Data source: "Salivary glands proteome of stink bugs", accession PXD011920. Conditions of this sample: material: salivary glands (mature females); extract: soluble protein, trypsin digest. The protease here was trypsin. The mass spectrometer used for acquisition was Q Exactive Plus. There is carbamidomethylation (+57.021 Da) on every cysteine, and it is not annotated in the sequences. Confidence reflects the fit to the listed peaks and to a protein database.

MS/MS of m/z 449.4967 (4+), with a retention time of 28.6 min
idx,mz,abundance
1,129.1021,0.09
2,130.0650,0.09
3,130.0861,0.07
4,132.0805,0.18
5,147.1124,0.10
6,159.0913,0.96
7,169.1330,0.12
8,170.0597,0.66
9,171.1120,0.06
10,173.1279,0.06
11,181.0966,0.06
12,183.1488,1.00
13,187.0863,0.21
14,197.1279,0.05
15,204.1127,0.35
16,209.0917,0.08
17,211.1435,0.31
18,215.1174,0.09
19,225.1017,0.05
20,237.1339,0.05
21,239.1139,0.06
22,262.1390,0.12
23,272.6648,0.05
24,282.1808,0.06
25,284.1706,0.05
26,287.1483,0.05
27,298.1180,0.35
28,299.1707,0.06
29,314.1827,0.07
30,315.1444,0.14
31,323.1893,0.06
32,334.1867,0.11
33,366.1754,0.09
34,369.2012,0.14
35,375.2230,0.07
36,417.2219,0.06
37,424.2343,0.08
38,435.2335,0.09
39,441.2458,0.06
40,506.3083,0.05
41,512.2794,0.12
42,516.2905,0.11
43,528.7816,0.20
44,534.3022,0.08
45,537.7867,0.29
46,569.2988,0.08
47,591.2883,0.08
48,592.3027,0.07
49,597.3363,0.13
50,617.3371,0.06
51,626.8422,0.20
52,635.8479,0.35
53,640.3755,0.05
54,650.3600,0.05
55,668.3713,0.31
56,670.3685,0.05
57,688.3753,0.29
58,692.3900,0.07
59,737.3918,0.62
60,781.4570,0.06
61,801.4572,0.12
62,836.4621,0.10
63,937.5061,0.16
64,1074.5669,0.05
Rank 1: WQPIPVHTVPQHLDK
Probability: 99%
Modified residues: none
Theoretical neutral mass: 1793.9577 Da
Precursor mass error: +0.0 ppm
Matched intensity: 62%
Bonds covered: 11 of 14
Precursor neutral mass: 1793.958 Da
Fragment ions: y1 147.1124, y2 262.1390, y3 375.2230, y4 512.2794, y6 737.3918, y6++ 369.2012, y7 836.4621, y8 937.5061, y9 1074.5669, y9++ 537.7867, y11++ 635.8479, y11+++ 424.2343, y12++ 692.3900, b2 315.1444, y1-H2O 129.1021, y1-NH3 130.0861, y9-H2O++ 528.7816, y11-H2O++ 626.8422, b2-NH3 298.1180, a2 287.1483, internal PV-CO 169.1330, internal PI-CO 183.1488, internal PV 197.1279, internal PI 211.1435, internal VH 237.1339, internal HT 239.1139, internal PVH 334.1867, internal HLD 366.1754, internal PVHT 435.2335, internal PVHTV 534.3022, internal PQHLD 591.2883, imm. W 159.0913